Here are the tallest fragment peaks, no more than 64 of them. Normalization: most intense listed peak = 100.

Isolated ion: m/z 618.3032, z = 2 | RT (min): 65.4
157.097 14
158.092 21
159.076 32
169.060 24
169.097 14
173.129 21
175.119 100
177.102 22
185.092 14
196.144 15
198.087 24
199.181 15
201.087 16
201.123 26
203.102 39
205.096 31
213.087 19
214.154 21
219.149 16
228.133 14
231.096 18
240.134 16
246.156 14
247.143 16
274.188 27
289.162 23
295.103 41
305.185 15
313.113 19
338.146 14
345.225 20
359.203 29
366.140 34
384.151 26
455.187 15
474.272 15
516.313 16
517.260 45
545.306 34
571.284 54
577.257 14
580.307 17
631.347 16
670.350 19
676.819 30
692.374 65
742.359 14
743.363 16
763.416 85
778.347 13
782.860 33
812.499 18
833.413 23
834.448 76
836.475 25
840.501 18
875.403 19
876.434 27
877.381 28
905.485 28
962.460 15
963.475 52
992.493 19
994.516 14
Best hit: EGGSAAAFAEVAR
Assignment confidence: 0.99
Modifications: none
Error: -1.9 ppm
Matched intensity: 34%
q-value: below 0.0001
Protein match: L-threonate dehydrogenase (garR, Q5LQD2)
Position in protein: 44-56
Protein's organism: Ruegeria pomeroyi
Measured neutral mass: 1234.592 Da
Fragment assignments: 175.12 is y1; 763.42 is y7; 834.45 is y8; 692.37 is y6; 545.31 is y5; 159.08 is a2; 905.49 is y9; 384.15 is b5-H2O; 169.06 is b2-H2O; 158.09 is y1-NH3; 345.23 is y3; 313.11 is b4-H2O; 474.27 is y4; 455.19 is b6-H2O; 246.16 is y2

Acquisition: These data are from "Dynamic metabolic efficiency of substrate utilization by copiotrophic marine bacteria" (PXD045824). The study's record names Alteromonas macleodii and Ruegeria pomeroyi DSS-3. Recorded for this sample: strain: DSS-3; material: cells; medium: glucose + acetate. Digestion of the proteins employed trypsin. Acquisition instrument: Orbitrap Fusion.